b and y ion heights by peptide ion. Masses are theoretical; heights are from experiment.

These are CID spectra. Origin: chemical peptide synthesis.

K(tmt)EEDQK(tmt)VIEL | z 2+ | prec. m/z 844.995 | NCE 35
487.308 9 b(2); 608.851 23 b(6)^2; 616.350 7 b(3); 658.385 63 b(7)^2;
714.927 55 b(8)^2; 731.377 64 b(4); 779.448 100 b(9)^2; 830.555 3 y(5);
859.436 3 b(5); 958.613 37 y(6); 1073.640 5 y(7); 1202.683 5 y(8)

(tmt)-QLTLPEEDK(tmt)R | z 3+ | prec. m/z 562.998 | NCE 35
175.119 2 y(1); 266.692 100 y(2)^2; 324.206 8 y(3)^2; 358.229 7 b(1);
388.727 19 y(4)^2; 471.313 7 b(2); 501.775 7 y(6)^2; 532.377 5 y(2);
572.361 6 b(3); 608.840 8 y(8)^2; 665.382 14 y(9)^2; 685.445 17 b(4);
756.937 12 b(9)^2; 911.540 8 b(6); 1002.542 3 y(6); 1040.583 2 b(7);
1155.609 23 b(8)

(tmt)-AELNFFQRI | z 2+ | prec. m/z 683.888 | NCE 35
288.203 3 y(2); 301.207 15 b(1); 416.262 5 y(3); 430.250 42 b(2);
543.334 20 b(3); 563.330 10 y(4); 618.340 100 b(8)^2; 657.377 51 b(4);
710.398 12 y(5); 804.445 77 b(5); 824.441 32 y(6); 937.525 52 y(7);
951.514 51 b(6); 1066.568 32 y(8); 1079.572 32 b(7)

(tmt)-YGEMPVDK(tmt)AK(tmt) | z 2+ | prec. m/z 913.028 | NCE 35
376.276 10 y(1); 393.234 8 b(1); 447.313 5 y(2); 450.255 4 b(2);
558.363 9 y(6)^2; 579.298 43 b(3); 623.883 12 y(7)^2; 688.405 2 y(8)^2;
689.876 6 b(8)^2; 710.338 38 b(4); 716.915 11 y(9)^2; 725.394 7 b(9)^2;
804.571 100 y(3); 807.391 4 b(5); 906.459 1 b(6); 919.598 5 y(4);
1018.666 2 y(5); 1021.486 87 b(7); 1115.719 48 y(6); 1246.759 23 y(7);
1375.802 1 y(8); 1378.744 4 b(8); 1432.823 15 y(9); 1449.781 7 b(9)

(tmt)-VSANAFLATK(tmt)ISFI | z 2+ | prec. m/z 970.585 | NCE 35
329.239 15 b(1); 416.271 15 b(2); 487.308 10 b(3); 601.351 32 b(4);
670.413 5 y(10)^2; 672.388 27 b(5); 727.434 5 y(11)^2; 731.445 90 b(10)^2;
787.987 100 b(11)^2; 806.469 5 y(13)^2; 819.456 39 b(6); 831.503 98 b(12)^2;
836.544 17 y(5); 905.037 54 b(13)^2; 932.540 41 b(7); 937.592 32 y(6);
1003.577 24 b(8); 1008.629 39 y(7); 1104.625 12 b(9); 1121.713 37 y(8);
1268.782 29 y(9); 1339.819 37 y(10); 1453.862 12 y(11); 1524.899 7 y(12);
1611.931 20 y(13)

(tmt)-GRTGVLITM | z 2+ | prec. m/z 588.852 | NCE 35
251.106 19 y(2); 287.192 2 b(1); 301.185 6 b(4)^2; 350.719 6 b(5)^2;
364.190 2 y(3); 407.261 55 b(6)^2; 443.293 7 b(2); 463.803 66 b(7)^2;
477.274 2 y(4); 514.327 100 b(8)^2; 544.340 14 b(3); 576.343 8 y(5);
601.362 2 b(4); 633.364 1 y(6); 700.430 9 b(5); 734.412 2 y(7);
813.514 24 b(6); 890.513 1 y(8); 926.598 32 b(7); 1027.646 5 b(8)

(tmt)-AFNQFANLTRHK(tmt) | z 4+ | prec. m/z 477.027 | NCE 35
301.207 5 b(1); 333.208 2 y(6)^3; 335.222 1 y(3)^2; 356.887 8 y(7)^3;
376.276 3 y(1); 385.745 9 y(4)^2; 405.910 10 y(8)^3; 442.287 14 y(5)^2;
448.276 12 b(2); 499.309 50 y(6)^2; 513.335 2 y(2); 534.827 100 y(7)^2;
535.633 14 y(11)^3; 562.319 8 b(3); 608.362 48 y(8)^2; 672.391 2 y(9)^2;
690.377 24 b(4); 837.446 1 b(5)

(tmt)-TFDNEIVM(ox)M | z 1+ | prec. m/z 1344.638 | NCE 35
478.286 2 b(2); 593.313 37 b(3); 707.356 8 b(4); 752.332 4 y(6);
836.399 44 b(5); 949.483 73 b(6); 1048.551 100 b(7); 1195.587 32 b(8)